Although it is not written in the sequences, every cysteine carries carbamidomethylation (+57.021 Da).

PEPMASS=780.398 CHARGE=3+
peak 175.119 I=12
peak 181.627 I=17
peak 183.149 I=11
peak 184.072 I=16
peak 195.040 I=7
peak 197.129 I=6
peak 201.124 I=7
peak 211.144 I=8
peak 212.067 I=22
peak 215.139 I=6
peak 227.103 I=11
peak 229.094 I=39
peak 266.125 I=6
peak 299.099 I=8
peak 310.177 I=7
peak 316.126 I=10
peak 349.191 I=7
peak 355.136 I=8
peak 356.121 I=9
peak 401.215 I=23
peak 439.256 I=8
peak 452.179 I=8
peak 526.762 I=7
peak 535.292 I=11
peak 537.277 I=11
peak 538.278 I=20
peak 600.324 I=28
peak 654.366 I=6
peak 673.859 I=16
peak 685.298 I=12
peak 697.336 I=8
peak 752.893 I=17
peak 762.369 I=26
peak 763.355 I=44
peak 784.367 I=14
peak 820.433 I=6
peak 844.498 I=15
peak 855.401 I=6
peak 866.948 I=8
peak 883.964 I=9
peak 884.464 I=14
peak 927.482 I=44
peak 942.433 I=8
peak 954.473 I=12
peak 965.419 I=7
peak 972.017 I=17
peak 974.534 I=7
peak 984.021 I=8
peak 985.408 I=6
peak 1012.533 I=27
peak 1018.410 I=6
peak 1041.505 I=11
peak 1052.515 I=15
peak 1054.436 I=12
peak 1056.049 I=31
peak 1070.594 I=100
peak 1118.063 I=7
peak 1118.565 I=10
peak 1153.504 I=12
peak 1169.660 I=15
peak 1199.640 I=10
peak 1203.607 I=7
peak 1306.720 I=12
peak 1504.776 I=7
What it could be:
- NNSGLSMESIHVPEPVISVAMK - confident, 99%
Modified residues: none; Molecular formula: C100H167N27O33S2; Matched intensity: 47%; Cleavages seen: 11 of 21; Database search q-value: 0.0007; Protein match: Elongation factor G, mitochondrial (Gfm1, G3I518); Position in protein: 435-456; Species: Cricetulus griseus; Measured neutral mass: 2338.172 Da; Residues the ladder does not order: M7-I10, P13-E14, P15-I17, S18-V19, A20-K22
Assigned peaks:
peak 175.119 I=12 "unknown"
peak 181.627 I=17 "unknown"
peak 183.149 I=11 "unknown"
peak 184.072 I=16 "unknown"
peak 195.040 I=7 "unknown"
peak 197.129 I=6 "int VP"
peak 201.124 I=7 "int LS"
peak 211.144 I=8 "unknown"
peak 212.067 I=22 "b(2)-NH3"
peak 215.139 I=6 "unknown"
peak 227.103 I=11 "int PE"
peak 229.094 I=39 "b(2)"
peak 266.125 I=6 "unknown"
peak 299.099 I=8 "b(3)-NH3"
peak 310.177 I=7 "unknown"
peak 316.126 I=10 "b(3)"
peak 349.191 I=7 "y(3)"
peak 355.136 I=8 "b(4)-H2O"
peak 356.121 I=9 "b(4)-NH3"
peak 401.215 I=23 "unknown"
peak 439.256 I=8 "int EPVI"
peak 452.179 I=8 "unknown"
peak 526.762 I=7 "unknown"
peak 535.292 I=11 "y(5)"
peak 537.277 I=11 "unknown"
peak 538.278 I=20 "unknown"
peak 600.324 I=28 "unknown"
peak 654.366 I=6 "unknown"
peak 673.859 I=16 "unknown"
peak 685.298 I=12 "unknown"
peak 697.336 I=8 "unknown"
peak 752.893 I=17 "unknown"
peak 762.369 I=26 "unknown"
peak 763.355 I=44 "unknown"
peak 784.367 I=14 "unknown"
peak 820.433 I=6 "unknown"
peak 844.498 I=15 "y(8)"
peak 855.401 I=6 "unknown"
peak 866.948 I=8 "unknown"
peak 883.964 I=9 "y(16)^2"
peak 884.464 I=14 "y(16)^2+i"
peak 927.482 I=44 "y(17)^2"
peak 942.433 I=8 "unknown"
peak 954.473 I=12 "unknown"
peak 965.419 I=7 "unknown"
peak 972.017 I=17 "unknown"
peak 974.534 I=7 "unknown"
peak 984.021 I=8 "y(18)^2"
peak 985.408 I=6 "unknown"
peak 1012.533 I=27 "y(19)^2"
peak 1018.410 I=6 "unknown"
peak 1041.505 I=11 "unknown"
peak 1052.515 I=15 "unknown"
peak 1054.436 I=12 "unknown"
peak 1056.049 I=31 "y(20)^2"
peak 1070.594 I=100 "y(10)"
peak 1118.063 I=7 "unknown"
peak 1118.565 I=10 "unknown"
peak 1153.504 I=12 "b(11)-NH3"
peak 1169.660 I=15 "y(11)"
peak 1199.640 I=10 "unknown"
peak 1203.607 I=7 "unknown"
peak 1306.720 I=12 "y(12)"
peak 1504.776 I=7 "unknown"

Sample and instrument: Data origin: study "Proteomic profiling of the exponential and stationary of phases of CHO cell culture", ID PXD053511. In terms of species, the sample is from Cricetulus griseus. Digestion was done with trypsin. Mass spectrometer Orbitrap Eclipse, fragmentation HCD.